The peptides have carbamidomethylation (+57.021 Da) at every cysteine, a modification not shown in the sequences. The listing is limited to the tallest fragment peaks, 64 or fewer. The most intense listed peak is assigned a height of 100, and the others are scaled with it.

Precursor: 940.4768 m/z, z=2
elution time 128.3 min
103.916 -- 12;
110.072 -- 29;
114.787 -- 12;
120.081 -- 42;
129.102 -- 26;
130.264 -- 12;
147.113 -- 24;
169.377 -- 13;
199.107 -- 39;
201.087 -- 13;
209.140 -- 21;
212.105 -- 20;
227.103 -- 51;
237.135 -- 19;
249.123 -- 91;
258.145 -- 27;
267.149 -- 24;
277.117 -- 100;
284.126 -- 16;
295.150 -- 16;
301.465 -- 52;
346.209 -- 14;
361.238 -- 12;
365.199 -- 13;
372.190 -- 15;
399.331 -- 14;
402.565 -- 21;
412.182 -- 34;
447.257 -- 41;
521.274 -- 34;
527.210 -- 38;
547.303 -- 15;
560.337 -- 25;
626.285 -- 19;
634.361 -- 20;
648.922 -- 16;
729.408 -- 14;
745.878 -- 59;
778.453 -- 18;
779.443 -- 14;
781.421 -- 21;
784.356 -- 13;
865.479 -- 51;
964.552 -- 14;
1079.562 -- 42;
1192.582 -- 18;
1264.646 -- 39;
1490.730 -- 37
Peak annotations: 147.113 y1+ | 346.209 y3+ | 447.257 y4+ | 560.337 y5+ | 778.453 y7+ | 865.479 y8+ | 964.552 y9+ | 1079.562 y10+ | 1264.646 y12+ | 1490.730 y14+ | 745.878 y14++ | 277.117 b2+ | 129.102 y1-H2O+ | 258.145 y2-NH3+ | 372.190 b3-H2O+ | 784.356 b7-NH3+ | 249.123 a2+ | 199.107 internal PE-CO | 227.103 internal PE | 284.126 internal PEG | 412.182 internal PEGQ | 527.210 internal PEGQD | 120.081 Imm-F
Hits:
* EFLPEGQDVSAFITAQK | 0.99
Formula: C85H130N20O28; Error: +1.4 ppm; Intensity explained: 64%; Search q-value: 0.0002; Precursor neutral mass: 1878.939 Da; Residues the ladder does not order: E1-F2, P4-E5, G6-Q7, A11-F12, A15-Q16

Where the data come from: The biological source of the sample is Sus scrofa domesticus. Digest: trypsin. Fragment spectra were generated by HCD and measured on Q Exactive HF.